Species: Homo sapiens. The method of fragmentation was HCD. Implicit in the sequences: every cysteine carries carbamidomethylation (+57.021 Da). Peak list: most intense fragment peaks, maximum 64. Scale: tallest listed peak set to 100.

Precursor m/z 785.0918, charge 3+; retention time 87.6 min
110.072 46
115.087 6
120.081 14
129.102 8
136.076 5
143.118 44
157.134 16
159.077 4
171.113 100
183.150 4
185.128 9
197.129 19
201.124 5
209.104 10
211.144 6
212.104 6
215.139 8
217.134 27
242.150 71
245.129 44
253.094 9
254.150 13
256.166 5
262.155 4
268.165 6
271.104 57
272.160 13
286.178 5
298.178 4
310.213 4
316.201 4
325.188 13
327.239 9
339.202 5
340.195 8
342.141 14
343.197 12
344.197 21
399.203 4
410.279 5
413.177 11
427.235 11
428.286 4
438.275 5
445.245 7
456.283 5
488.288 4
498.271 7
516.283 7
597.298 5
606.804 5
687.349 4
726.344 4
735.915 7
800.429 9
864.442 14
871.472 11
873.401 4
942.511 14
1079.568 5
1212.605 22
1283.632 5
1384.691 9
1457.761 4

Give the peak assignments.
| m/z | ion |
|---|---|
| 271.104 | y2+ |
| 342.141 | y3+ |
| 413.177 | y4+ |
| 597.298 | y6+ |
| 726.344 | y7+ |
| 873.401 | y8+ |
| 1212.605 | y11+ |
| 606.804 | y11++ |
| 1283.632 | y12+ |
| 1384.691 | y13+ |
| 864.442 | y16++ |
| 171.113 | b2+ |
| 242.150 | b3+ |
| 456.283 | b5+ |
| 253.094 | y2-H2O+ |
| 438.275 | b5-H2O+ |
| 143.118 | a2+ |
| 428.286 | a5+ |
| 157.134 | AL-CO internal |
| 159.077 | TG internal |
| 183.150 | LP-CO internal |
| 185.128 | AL internal |
| 197.129 | LT-H2O internal |
| 201.124 | VT internal |
| 209.104 | AH internal |
| 211.144 | LP internal |
| 212.104 | PN internal |
| 215.139 | LT internal |
| 217.134 | PF-CO internal |
| 245.129 | PF internal |
| 254.150 | LTG-H2O internal |
| 256.166 | AAL internal |
| 268.165 | GLP internal |
| 272.160 | LTG internal |
| 286.178 | ALT internal |
| 340.195 | PNK internal |
| 343.197 | ALTG internal |
| 344.197 | PFV internal |
| 445.245 | PFVT internal |
| 516.283 | PFVTA internal |
| 687.349 | PNKFEA internal |
| 110.072 | H immonium |
| 120.081 | F immonium |

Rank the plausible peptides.
VAALTGLPFVTAPNKFEALAAHD
Confidence: 95%

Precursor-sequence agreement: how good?
Theory gives m/z 785.0899; the error is then +2.5 ppm.